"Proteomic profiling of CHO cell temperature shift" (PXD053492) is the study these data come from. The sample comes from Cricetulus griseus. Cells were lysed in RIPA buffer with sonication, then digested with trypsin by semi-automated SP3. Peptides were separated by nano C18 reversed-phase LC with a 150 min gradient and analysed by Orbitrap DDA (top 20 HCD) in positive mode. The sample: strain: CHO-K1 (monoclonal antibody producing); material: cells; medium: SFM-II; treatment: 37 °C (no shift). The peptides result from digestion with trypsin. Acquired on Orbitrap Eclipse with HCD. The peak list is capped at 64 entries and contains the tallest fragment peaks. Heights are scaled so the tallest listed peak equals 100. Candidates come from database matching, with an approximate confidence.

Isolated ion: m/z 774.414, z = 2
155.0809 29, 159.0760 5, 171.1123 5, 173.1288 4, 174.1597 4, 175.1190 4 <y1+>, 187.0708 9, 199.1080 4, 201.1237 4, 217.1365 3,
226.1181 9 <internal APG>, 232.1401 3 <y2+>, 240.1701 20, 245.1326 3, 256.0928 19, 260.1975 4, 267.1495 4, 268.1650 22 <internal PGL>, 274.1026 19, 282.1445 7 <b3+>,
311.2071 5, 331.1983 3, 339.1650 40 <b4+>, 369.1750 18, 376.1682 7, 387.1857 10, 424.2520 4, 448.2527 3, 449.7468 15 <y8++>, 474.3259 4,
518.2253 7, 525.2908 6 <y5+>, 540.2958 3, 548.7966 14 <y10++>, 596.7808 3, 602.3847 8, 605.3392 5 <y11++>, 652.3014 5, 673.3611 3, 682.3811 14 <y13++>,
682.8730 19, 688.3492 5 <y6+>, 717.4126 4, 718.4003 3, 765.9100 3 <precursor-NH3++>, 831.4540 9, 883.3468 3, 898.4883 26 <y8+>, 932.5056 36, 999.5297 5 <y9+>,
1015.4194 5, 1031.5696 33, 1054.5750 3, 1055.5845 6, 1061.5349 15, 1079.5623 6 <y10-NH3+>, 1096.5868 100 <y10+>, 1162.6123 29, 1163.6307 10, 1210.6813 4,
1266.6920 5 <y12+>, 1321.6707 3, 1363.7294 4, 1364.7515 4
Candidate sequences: {"[+42.0106]-AAPGLPTPLYGHVGR": 0.99}
Molecular formula: C71H110N20O19; Theoretical neutral mass: 1546.8256 Da; Share of listed intensity explained: 41%; Cleavages seen: 10 of 14; Taxon: Cricetulus griseus; Order not fixed by the main ion series: A1-A2, P8-L9, G11-V13
Apparently also in the isolation window: DASLMVTNDGATILK/2 at m/z 774.90, with 187.0708 (b2+), 260.1975 (y2+), 274.1026 (b3+), 387.1857 (b4+), 474.3259 (y4+), 518.2253 (b5+), 602.3847 (y6+), 717.4126 (y7+), 831.4540 (y8+), 932.5056 (y9+), 1031.5696 (y10+), 1162.6123 (y11+)